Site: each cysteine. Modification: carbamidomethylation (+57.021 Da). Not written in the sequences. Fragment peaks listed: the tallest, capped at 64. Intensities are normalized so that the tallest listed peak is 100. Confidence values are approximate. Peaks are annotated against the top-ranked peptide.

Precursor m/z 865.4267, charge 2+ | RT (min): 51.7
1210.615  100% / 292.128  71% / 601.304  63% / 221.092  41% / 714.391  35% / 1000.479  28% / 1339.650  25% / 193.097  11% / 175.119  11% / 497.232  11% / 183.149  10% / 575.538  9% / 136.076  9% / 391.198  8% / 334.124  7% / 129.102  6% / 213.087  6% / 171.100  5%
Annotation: y1 at 175.12, y5 at 601.30, y6 at 714.39, y9 at 1000.48, y11 at 1210.62, y12 at 1339.65, b2 at 221.09, b3 at 292.13, b4 at 391.20, a2 at 193.10, int. PLNGD at 497.23, immonium Y at 136.08
Peptide: GYAVEPLNGDIPQNSR
ID confidence: high
Molecular formula: C74H116N22O26 | Precursor error: -2.5 ppm | Matched intensity: 91% | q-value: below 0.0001

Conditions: Protein digestion was performed with trypsin. Instrument used: Q Exactive.